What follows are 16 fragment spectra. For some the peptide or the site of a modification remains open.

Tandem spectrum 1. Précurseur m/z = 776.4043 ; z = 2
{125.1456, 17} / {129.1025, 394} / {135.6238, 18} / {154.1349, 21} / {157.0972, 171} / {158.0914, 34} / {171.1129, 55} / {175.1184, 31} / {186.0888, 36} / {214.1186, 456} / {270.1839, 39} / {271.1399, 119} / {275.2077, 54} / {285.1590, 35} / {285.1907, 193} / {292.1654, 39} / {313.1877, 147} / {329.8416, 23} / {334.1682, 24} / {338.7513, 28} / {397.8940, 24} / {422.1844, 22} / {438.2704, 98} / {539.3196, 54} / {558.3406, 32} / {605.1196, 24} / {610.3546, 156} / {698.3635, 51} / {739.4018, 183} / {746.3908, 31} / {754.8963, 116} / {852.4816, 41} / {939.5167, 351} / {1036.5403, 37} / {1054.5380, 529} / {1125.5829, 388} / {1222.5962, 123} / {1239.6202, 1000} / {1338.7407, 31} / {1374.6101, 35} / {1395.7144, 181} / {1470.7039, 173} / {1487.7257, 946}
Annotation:
ion	m/z
a1	129.1025
b1	157.0972
internal-NA-CO	158.0914
internal-NA	186.0888
b2	214.1186
internal-GVN	271.1399
y2	275.2077
a3	285.1907
internal-YK	292.1654
b3	313.1877
y3	438.2704
y4	539.3196
y5	610.3546
y13^2+	698.3635
y6	739.4018
y7	852.4816
y8	939.5167
y9-H2O	1036.5403
y9	1054.5380
y10	1125.5829
y11-NH3	1222.5962
y11	1239.6202
y13	1395.7144
Best match: [Carbamyl]-LGVNADSIEATYKK
Confidence: 0.85
Error: +0.0 ppm | Matched intensity: 74% | Order not fixed by the main ion series: none

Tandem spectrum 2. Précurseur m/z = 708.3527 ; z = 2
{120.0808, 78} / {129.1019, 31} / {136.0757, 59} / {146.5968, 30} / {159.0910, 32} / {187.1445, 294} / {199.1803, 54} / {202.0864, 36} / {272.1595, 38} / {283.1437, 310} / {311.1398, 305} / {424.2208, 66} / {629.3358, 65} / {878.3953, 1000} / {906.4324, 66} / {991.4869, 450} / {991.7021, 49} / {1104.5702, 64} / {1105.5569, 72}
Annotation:
ion	m/z
imm. F	120.0808
imm. Y	136.0757
a2	283.1437
b2	311.1398
b3	424.2208
y8	878.3953
y9	991.4869
y10	1104.5702
Best match: FYLIGSNNTETR isolated at M+1
Confidence: 0.80

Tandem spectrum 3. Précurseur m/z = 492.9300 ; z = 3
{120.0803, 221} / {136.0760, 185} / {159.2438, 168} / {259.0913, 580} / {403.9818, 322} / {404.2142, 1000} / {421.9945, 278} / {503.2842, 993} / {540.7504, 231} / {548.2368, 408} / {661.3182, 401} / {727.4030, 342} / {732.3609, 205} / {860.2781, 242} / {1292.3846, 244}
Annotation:
ion	m/z
imm. Y	136.0760
y4	404.2142
y5	503.2842
b5	548.2368
b6	661.3182
y7-NH3	727.4030
b7	732.3609
Best match: TPYDALAQLVAEGK isolated at M+1
Confidence: 0.90
Matched intensity: 61% | Order not fixed by the main ion series: T1-A5, Q8-L9, A11-K14

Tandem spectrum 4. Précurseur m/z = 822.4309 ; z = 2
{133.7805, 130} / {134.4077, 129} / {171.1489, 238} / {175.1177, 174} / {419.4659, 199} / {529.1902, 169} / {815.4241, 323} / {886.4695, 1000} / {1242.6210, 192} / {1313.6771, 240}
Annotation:
ion	m/z
a2	171.1489
y1	175.1177
y6	815.4241
y7	886.4695
y10	1242.6210
y11	1313.6771
Best match: VVMADQLAGHWFLR isolated at M+1
Confidence: 0.90
Matched intensity: 78% | Order not fixed by the main ion series: V1-M3, D5-L7, G9-L13

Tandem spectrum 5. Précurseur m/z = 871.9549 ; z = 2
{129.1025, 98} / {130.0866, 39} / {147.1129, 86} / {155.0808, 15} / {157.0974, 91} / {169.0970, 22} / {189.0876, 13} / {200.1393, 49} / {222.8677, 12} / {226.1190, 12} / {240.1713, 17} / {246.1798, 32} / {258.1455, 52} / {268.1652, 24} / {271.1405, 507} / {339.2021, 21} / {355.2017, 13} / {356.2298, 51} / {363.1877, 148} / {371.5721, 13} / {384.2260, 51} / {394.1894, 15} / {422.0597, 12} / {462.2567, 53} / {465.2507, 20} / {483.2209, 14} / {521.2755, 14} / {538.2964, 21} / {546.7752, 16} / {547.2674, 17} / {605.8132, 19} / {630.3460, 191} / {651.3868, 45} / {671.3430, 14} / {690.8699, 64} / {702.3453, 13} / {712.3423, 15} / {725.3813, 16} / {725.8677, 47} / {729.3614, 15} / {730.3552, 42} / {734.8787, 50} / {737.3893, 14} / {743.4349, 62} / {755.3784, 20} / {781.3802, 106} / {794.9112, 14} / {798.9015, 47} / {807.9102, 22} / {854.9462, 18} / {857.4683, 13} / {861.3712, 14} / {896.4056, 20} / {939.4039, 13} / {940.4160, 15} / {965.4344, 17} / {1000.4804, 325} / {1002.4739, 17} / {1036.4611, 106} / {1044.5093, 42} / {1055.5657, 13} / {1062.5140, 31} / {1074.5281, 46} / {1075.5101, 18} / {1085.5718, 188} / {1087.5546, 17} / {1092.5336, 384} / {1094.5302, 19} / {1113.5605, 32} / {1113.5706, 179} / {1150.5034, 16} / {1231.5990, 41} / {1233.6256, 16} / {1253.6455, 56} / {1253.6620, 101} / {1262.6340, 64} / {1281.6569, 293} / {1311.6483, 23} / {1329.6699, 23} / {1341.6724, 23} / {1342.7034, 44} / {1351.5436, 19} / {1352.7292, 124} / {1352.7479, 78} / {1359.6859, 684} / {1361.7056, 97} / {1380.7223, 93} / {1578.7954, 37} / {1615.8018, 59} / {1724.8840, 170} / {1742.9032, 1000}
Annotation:
ion	m/z
a2	129.1025
y1-NH3	130.0866
y1	147.1129
internal-PG	155.0808
b2	157.0974
internal-PA	169.0970
y2-H2O	258.1455
internal-LPG	268.1652
b3	271.1405
a4	356.2298
y3	363.1877
b4	384.2260
y4	462.2567
b6-NH3	521.2755
b6	538.2964
y6	630.3460
b7	651.3868
y13-H2O^2+	671.3430
y7	743.4349
y8	896.4056
b10	1000.4804
y10-NH3	1075.5101
a11	1085.5718
y10	1092.5336
b11	1113.5605
a13	1253.6620
y12	1262.6340
b13	1281.6569
y13-H2O	1341.6724
a14	1352.7292
y13	1359.6859
b14	1380.7223
b16-H2O	1578.7954
parent	1742.9032
Best match: GVNLPGIPVDLPAVSEK, carrying a calcium ion in place of two protons (+37.947 Da) at an undetermined site
Confidence: 0.55
Alternative assignments: GVNLPGLPVDLPAVSEK + a calcium ion in place of two protons (+37.947 Da) (site open), probability 0.35
These differ only by I and L, which have the same mass.

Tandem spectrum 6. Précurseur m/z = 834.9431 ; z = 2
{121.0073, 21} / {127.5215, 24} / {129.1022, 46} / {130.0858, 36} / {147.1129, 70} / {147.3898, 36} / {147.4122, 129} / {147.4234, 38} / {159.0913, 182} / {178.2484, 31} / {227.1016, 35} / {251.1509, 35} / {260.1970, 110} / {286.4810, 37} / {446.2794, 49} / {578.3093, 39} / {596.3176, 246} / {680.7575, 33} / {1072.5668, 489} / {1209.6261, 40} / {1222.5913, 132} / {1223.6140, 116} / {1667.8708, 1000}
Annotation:
ion	m/z
y1-H2O	129.1022
y1-NH3	130.0858
y1	147.1129
imm. W	159.0913
internal-PE	227.1016
y2	260.1970
y3	446.2794
b5-H2O	578.3093
b5	596.3176
y9	1072.5668
y10	1209.6261
parent	1667.8708
Best match: KQTTHPELSAEWLK isolated at M+1
Confidence: 0.90
Matched intensity: 79% | Order not fixed by the main ion series: K1-T4, P6-E11

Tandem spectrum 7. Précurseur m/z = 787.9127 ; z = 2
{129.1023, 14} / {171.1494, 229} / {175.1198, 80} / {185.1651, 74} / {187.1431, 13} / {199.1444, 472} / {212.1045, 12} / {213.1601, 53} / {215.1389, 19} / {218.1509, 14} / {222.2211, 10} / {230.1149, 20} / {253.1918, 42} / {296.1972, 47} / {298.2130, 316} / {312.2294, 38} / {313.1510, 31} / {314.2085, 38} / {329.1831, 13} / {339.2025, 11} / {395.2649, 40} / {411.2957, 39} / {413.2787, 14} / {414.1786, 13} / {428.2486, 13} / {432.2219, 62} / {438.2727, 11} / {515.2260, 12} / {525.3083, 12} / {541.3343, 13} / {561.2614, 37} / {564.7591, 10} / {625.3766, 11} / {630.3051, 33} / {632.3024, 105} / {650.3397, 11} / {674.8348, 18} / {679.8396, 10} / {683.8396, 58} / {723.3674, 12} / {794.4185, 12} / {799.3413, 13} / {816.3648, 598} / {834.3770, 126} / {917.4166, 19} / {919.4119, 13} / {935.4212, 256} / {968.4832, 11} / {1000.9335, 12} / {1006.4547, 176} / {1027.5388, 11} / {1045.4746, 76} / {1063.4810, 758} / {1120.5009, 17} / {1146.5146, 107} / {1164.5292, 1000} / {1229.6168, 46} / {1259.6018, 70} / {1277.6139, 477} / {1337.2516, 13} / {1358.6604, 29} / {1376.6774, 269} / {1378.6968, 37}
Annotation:
ion	m/z
a2	171.1494
y1	175.1198
internal-VL-CO	185.1651
internal-LT-CO	187.1431
b2	199.1444
internal-TGA-H2O	212.1045
internal-VL	213.1601
internal-LT	215.1389
internal-TGA	230.1149
internal-VLT-H2O	296.1972
b3	298.2130
internal-VVL	312.2294
internal-VLT	314.2085
b4	411.2957
internal-VVLT	413.2787
y3	432.2219
y4	561.2614
y11-H2O^2+	630.3051
y5	632.3024
y12-H2O^2+	679.8396
y6-H2O	816.3648
y6	834.3770
y7-H2O	917.4166
y7	935.4212
y8	1006.4547
y9-H2O	1045.4746
y9	1063.4810
y10-H2O	1146.5146
y10	1164.5292
y11-H2O	1259.6018
y11	1277.6139
y12-H2O	1358.6604
y12	1376.6774
Best match: VVVLTGATW[Oxidation]AEQER
Confidence: 0.90
Error: +0.5 ppm | Matched intensity: 91% | Order not fixed by the main ion series: Q12-E13

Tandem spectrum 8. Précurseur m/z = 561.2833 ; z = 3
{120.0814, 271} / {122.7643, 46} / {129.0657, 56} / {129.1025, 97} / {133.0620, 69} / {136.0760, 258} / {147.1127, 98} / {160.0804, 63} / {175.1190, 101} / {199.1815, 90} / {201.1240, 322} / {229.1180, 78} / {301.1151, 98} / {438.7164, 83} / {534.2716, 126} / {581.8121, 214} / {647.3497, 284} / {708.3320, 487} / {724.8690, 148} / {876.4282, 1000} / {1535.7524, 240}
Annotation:
ion	m/z
imm. F	120.0814
b2	129.0657
y1-H2O	129.1025
y1	147.1127
y4	534.2716
y5	647.3497
b14	1535.7524
Best match: GADAQALFNFLLNC[Carbamidomethyl]K
Confidence: 0.90
Error: -0.8 ppm | Matched intensity: 28% | Order not fixed by the main ion series: G1-A2, D3-F10, L12-C14

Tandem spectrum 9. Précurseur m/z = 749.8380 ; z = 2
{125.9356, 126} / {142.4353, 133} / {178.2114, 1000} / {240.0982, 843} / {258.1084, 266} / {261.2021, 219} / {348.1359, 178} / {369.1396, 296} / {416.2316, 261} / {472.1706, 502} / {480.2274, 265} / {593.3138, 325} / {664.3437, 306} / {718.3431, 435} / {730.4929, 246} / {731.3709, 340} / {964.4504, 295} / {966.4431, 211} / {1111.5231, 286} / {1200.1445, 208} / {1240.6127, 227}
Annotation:
ion	m/z
b2-H2O	240.0982
b2	258.1084
b3-H2O	369.1396
y4	480.2274
y5	593.3138
y6	664.3437
y9	964.4504
y10	1111.5231
Best match: EQEFDGQALSM[Oxidation]AR isolated at M+1
Confidence: 0.50
Alternative assignments: EQEFDGQAISM[Oxidation]AR isolated at M+1, probability 0.50
These differ only by I and L, which have the same mass.

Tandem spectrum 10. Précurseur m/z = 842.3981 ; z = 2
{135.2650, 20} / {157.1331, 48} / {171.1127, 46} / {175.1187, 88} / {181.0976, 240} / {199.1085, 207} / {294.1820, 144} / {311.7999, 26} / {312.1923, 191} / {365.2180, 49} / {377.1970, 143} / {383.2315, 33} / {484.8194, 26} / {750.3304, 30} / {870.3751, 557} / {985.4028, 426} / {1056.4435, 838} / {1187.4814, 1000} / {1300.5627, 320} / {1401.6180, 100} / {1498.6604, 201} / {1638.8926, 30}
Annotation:
ion	m/z
a2	157.1331
internal-PT-CO	171.1127
y1	175.1187
internal-PT-H2O	181.0976
internal-PT	199.1085
internal-LPT-H2O	294.1820
internal-LPT	312.1923
b4-H2O	365.2180
y3	377.1970
b4	383.2315
y8	870.3751
y9	985.4028
y10	1056.4435
y11	1187.4814
y12	1300.5627
y13	1401.6180
y14	1498.6604
Best match: ALPTIMADGSAYDMAR isolated at M+1
Confidence: 0.99
Matched intensity: 97% | Order not fixed by the main ion series: A1-L2, G9-D13, M14-A15

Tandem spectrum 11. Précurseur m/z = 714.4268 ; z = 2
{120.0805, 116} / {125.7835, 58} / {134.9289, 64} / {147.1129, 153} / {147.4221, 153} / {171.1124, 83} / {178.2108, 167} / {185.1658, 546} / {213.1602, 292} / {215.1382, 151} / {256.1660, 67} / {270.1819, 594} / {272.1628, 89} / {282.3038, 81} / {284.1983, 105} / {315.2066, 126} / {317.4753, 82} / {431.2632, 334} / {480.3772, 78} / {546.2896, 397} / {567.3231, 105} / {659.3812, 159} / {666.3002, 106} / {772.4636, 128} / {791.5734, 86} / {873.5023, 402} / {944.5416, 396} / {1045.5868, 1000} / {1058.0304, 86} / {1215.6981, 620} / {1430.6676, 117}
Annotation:
ion	m/z
y1	147.1129
internal-LG	171.1124
a2	185.1658
b2	213.1602
internal-LT	215.1382
b3	270.1819
internal-GLT	272.1628
internal-LGL	284.1983
y4	431.2632
y5	546.2896
y6	659.3812
y7	772.4636
y8	873.5023
y9	944.5416
y10	1045.5868
y12	1215.6981
Best match: VLGLTATLLN[Deamidated]ANVK
Confidence: 0.98
Error: -0.3 ppm | Matched intensity: 79% | Order not fixed by the main ion series: V1-L2, A11-V13

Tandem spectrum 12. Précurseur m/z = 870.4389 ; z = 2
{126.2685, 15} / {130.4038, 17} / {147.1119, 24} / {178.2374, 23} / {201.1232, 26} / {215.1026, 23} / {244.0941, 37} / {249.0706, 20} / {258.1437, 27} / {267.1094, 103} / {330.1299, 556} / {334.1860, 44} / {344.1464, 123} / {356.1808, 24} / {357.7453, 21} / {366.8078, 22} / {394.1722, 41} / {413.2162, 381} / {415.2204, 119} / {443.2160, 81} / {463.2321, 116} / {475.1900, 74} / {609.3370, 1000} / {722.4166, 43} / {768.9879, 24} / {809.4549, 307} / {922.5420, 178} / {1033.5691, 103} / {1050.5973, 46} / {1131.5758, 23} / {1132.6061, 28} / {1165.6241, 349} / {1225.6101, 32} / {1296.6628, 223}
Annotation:
ion	m/z
y1	147.1119
internal-LS	201.1232
b2	215.1026
internal-DQ	244.0941
y2-H2O	258.1437
internal-HE	267.1094
b3	330.1299
internal-PVH	334.1860
internal-DDL	344.1464
y3	413.2162
a4	415.2204
b4	443.2160
internal-PVHE	463.2321
internal-DDLM	475.1900
y5	609.3370
y6	722.4166
y7	809.4549
y8	922.5420
y9-NH3	1033.5691
y9	1050.5973
y10	1165.6241
y11	1296.6628
Best match: VDDLMDQLSIPVHEK isolated at M+1
Confidence: 0.99
Matched intensity: 93% | Order not fixed by the main ion series: V1-D2, P11-V12, H13-E14

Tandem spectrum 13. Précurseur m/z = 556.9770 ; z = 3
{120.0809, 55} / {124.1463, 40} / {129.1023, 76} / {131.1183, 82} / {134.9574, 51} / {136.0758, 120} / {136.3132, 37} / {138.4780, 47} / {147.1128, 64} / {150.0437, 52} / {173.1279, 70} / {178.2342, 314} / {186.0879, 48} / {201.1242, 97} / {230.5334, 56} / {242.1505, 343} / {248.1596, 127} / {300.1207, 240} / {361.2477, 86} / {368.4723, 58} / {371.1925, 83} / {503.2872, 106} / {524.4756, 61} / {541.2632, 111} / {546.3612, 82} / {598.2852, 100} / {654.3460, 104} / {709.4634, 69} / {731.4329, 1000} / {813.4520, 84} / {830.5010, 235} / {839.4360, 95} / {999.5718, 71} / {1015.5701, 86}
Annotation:
ion	m/z
y1-H2O	129.1023
y1	147.1128
internal-GQ	186.0879
b2	242.1505
y2	248.1596
internal-PSD	300.1207
y3	361.2477
internal-GEAI	371.1925
b5	541.2632
internal-PSDLGQ	598.2852
b6	654.3460
y7	731.4329
y8	830.5010
b8	839.4360
y10	1015.5701
Best match: LQPSDLGQVGEAIITK
Confidence: 0.99
Error: -0.1 ppm | Matched intensity: 64% | Specificity: one end was not made by the enzyme | Order not fixed by the main ion series: L1-Q2, P3-D5, G7-Q8, G10-I13

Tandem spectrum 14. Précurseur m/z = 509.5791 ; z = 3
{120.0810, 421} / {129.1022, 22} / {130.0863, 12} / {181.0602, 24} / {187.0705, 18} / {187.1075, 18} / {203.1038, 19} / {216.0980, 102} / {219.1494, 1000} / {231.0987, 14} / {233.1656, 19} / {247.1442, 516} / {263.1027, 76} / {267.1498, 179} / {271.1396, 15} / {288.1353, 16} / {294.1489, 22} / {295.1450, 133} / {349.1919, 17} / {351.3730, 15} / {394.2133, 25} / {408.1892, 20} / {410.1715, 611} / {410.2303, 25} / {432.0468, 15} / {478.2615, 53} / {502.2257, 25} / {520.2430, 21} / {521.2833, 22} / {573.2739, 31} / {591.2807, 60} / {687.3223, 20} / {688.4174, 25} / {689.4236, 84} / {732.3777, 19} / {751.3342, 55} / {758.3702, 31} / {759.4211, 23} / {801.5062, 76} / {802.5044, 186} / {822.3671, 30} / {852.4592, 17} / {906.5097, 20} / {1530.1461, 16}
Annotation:
ion	m/z
imm. F	120.0810
y1-H2O	129.1022
y1-NH3	130.0863
a2	203.1038
b2	231.0987
y2	294.1489
y3	408.1892
b5-H2O	502.2257
b5	520.2430
y4	521.2833
b6-H2O	573.2739
b6	591.2807
y6	751.3342
y7-CH4SO	758.3702
y7	822.3671
Best match: TEFAAALADDLNM[Oxidation]K isolated at M+1
Confidence: 0.99
Matched intensity: 19% | Order not fixed by the main ion series: T1-E2, F3-A5, M13-K14

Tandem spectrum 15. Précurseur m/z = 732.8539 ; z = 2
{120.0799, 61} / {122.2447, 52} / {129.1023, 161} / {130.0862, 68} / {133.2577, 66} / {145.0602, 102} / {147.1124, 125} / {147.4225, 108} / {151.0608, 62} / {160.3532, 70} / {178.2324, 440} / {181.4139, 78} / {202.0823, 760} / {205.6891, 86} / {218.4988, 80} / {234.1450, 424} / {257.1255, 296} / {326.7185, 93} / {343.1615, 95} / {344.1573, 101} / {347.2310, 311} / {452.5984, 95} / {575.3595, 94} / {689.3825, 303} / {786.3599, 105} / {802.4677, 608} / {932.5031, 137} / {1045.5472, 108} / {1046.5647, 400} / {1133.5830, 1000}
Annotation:
ion	m/z
y1-H2O	129.1023
y1-NH3	130.0862
b2	145.0602
y1	147.1124
b3	202.0823
y2	234.1450
internal-LN[Deamidated]N	343.1615
y3	347.2310
y6	689.3825
y7	802.4677
y9	1045.5472
Best match: SGGMSNELN[Deamidated]NIISK
Confidence: 0.50
Alternative assignments: SGGMSNELNN[Deamidated]IISK, probability 0.45
The fragments leave the site open.

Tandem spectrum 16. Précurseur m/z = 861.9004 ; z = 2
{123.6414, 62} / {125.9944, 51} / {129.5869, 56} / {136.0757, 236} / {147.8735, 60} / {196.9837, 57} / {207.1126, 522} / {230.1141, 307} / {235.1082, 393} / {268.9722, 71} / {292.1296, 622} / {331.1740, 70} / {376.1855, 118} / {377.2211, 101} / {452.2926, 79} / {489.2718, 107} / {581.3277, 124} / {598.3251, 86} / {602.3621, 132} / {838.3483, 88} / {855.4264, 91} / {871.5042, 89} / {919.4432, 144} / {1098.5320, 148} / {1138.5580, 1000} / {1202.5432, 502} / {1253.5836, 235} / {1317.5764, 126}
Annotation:
ion	m/z
imm. Y	136.0757
a2	207.1126
b2	235.1082
b3	292.1296
y7	919.4432
y10-CH4SO	1138.5580
y10	1202.5432
y11-CH4SO	1253.5836
y11	1317.5764
Best match: AYGIDPGEFSSYLM[Oxidation]R isolated at M+1
Confidence: 0.75

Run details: The study covers Spodoptera frugiperda and Trichoplusia ni. Peptides were generated by digestion with trypsin. These are deconvoluted peaks, so an ion of higher charge, the precursor included, can appear at its 1+ m/z.